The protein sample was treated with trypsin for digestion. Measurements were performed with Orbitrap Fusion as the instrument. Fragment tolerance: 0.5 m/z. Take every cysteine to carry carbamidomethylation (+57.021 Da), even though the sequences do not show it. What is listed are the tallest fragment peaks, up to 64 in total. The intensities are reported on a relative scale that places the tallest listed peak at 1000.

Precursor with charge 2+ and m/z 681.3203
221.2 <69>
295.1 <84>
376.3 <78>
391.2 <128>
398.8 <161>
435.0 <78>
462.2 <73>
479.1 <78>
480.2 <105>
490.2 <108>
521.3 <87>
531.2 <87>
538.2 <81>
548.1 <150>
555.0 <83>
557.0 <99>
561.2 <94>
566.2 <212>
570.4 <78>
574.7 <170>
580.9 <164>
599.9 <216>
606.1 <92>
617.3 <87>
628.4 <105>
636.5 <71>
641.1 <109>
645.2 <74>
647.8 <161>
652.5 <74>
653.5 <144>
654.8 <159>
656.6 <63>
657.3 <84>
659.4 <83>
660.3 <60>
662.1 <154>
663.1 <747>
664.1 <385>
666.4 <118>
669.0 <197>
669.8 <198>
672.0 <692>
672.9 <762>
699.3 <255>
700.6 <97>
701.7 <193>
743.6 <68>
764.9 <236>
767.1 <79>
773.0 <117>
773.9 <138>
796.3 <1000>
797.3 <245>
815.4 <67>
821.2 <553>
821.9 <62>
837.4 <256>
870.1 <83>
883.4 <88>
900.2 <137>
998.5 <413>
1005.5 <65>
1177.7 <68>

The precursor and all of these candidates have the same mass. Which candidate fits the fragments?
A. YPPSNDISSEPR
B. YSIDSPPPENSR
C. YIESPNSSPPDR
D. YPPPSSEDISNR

B
b and y ions matched to peaks: 1 for A, 10 for B, 3 for C and 2 for D.

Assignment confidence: 99%
Annotation: 796.3 [y7], 663.1 [b6], 672.0 [parent-H2O++], 998.5 [y9], 664.1 [b6 M+1], 699.3 [y6], 797.3 [y7 M+1], 599.9 [y11++], 566.2 [b5], 398.8 [y7++], 883.4 [y8], 538.2 [a5], 376.3 [y3], 479.1 [b4], 645.2 [b6-H2O], 462.2 [b4-NH3]